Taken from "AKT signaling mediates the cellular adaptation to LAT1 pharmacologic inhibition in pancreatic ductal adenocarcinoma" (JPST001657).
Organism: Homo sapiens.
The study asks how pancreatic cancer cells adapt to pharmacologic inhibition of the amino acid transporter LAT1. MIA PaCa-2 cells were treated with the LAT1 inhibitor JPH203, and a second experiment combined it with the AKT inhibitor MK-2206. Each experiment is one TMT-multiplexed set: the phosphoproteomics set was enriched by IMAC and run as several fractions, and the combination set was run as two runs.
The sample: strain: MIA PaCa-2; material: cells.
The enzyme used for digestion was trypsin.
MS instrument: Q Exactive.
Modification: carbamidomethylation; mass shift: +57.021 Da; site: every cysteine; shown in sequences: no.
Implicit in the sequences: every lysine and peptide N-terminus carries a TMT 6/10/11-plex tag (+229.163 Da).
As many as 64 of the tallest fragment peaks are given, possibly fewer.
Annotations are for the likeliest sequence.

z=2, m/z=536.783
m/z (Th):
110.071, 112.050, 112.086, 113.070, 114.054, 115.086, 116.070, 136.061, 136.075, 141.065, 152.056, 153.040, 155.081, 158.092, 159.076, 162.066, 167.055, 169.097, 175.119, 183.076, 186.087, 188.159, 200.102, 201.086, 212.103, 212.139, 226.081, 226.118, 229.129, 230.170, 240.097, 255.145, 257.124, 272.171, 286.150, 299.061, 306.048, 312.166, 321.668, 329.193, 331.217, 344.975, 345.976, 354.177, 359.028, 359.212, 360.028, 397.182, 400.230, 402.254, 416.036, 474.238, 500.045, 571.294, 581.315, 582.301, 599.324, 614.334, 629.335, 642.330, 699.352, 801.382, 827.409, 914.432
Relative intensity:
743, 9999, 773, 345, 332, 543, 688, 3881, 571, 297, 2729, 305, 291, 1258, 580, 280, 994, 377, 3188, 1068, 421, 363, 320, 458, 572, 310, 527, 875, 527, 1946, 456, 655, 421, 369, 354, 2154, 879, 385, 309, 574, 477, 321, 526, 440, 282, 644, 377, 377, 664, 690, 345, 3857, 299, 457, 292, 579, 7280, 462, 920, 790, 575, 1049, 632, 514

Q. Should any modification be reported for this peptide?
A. Negative.

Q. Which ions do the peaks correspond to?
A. y1+ (175.119) | y6+ (599.324) | b1+ (359.212) | b2+ (474.238) | b3+ (571.294) | b4+ (642.330) | b5+ (699.352) | b6+ (827.409) | y1-NH3+ (158.092) | y2-NH3+ (229.129) | y6-NH3+ (582.301) | a1+ (331.217) | a4+ (614.334) | internal PAG (226.118) | internal AGQ (257.124) | internal PAGQ (354.177) | immonium R-NH3 (112.086) | tag ion (230.170)

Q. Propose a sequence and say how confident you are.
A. EDPAGQAR [confident]

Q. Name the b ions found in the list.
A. b1, b2, b3, b4, b5 and b6.